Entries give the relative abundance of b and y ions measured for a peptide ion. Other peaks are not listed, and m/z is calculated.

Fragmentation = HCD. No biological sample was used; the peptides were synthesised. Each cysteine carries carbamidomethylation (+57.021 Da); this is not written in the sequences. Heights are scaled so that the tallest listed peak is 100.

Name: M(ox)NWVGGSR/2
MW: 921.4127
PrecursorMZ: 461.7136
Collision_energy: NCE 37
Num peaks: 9
175.119 17 y1
262.086 32 b2
262.151 3 y2
319.172 7 y3
376.194 100 y4
448.165 13 b3
475.262 96 y5
661.342 45 y6
775.385 16 y7

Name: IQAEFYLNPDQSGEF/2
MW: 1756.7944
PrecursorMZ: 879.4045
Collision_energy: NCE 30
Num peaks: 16
166.086 17 y1
242.150 33 b2
295.129 3 y2
313.187 16 b3
352.150 2 y3
439.182 5 y4
442.230 14 b4
567.241 8 y5
589.298 10 b5
752.361 21 b6
779.321 100 y7
865.445 11 b7
893.364 20 y8
979.488 11 b8
1169.511 3 y10
1316.579 3 y11

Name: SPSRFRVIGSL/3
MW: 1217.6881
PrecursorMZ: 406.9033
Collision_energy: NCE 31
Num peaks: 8
132.102 76 y1
219.134 21 y2
366.201 54 b6(2+)
415.735 19 b7(2+)
472.277 14 b8(2+)
500.788 100 b9(2+)
544.304 62 b10(2+)
566.335 17 y10(2+)

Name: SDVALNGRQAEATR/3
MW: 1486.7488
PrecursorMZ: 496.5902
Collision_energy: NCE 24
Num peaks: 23
175.119 1 y1
203.066 13 b2
274.145 2 y5(2+)
276.167 1 y2
302.135 13 b3
338.175 1 y6(2+)
347.204 1 y3
373.172 6 b4
407.214 1 b8(2+)
416.225 1 y7(2+)
444.736 6 y8(2+)
471.244 1 b9(2+)
476.246 2 y4
486.256 2 b5
501.757 27 y9(2+)
506.762 1 b10(2+)
547.283 1 y5
558.299 49 y10(2+)
593.818 100 y11(2+)
643.352 50 y12(2+)
675.342 2 y6
700.866 6 y13(2+)
1012.517 1 b10

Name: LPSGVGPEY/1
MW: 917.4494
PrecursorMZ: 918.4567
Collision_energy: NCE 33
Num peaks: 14
211.144 20 b2
298.176 7 b3
311.124 9 y2
355.198 51 b4
408.177 92 y3
454.266 70 b5
465.198 100 y4
511.287 35 b6
564.266 19 y5
608.340 3 b7
621.288 20 y6
708.320 9 y7
737.383 21 b8
805.373 67 y8